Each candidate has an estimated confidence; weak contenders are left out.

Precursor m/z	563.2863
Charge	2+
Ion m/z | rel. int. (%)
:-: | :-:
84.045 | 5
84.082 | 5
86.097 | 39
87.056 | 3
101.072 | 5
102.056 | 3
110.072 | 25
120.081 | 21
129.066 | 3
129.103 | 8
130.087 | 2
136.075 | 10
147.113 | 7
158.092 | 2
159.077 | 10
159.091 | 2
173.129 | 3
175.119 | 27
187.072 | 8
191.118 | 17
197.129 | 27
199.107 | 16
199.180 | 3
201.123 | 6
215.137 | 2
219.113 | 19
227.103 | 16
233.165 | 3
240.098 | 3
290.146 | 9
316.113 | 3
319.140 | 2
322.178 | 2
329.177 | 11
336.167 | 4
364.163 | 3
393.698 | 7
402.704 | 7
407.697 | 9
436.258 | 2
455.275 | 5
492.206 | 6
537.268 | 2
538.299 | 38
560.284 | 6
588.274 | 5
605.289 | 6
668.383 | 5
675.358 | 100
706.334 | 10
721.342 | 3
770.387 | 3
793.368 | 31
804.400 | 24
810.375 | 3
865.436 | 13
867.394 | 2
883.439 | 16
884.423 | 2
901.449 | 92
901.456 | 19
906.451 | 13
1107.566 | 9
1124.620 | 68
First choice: (pyro)-QIPEHSLYR
Match probability: 0.99
Chemical formula: C51H76N14O15 | Monoisotopic mass: 1124.5615 Da | Backbone bonds with an ion: 5 of 8
Assignments: y1 175.119; y4 538.299; y5 675.358; y6 804.400; y6++ 402.704; y7 901.456; b3 322.178; b5 588.274; y1-NH3 158.092; y5-H2O++ 329.177; y6-H2O++ 393.698; y7-H2O 883.439; y7-NH3 884.423; b7-H2O 770.387; a1 84.045; a2 197.129; a5 560.284; SL-CO internal 173.129; PE-CO internal 199.107; SL internal 201.123; PE internal 227.103; PEH internal 364.163; Imm-L/I 86.097; Imm-Q 101.072; Imm-E 102.056; Imm-H 110.072; Imm-Y 136.075

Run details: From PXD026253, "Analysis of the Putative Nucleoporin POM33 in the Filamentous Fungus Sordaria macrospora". The sample is from Sordaria macrospora. Mycelium grown 3 d in liquid BMM; anti-TagRFP-T immunoprecipitation on Protein G Dynabeads; SDS-PAGE, lanes cut into 4 pieces, tryptic in-gel digestion, C18 StageTips; nanoLC C18 94 min gradient, Q Exactive HF, top10 HCD DDA; MaxQuant LFQ. Conditions of this sample: material: mycelium; medium: biomalt maize medium (BMM), liquid; time: 3 days growth; extract: anti-TagRFP-T pulldown, in-gel tryptic digest. enzyme=trypsin. Spectra from Q Exactive HF. Peaks come from MaxQuant's processed lists, in which most multiply charged fragments are given as 1+.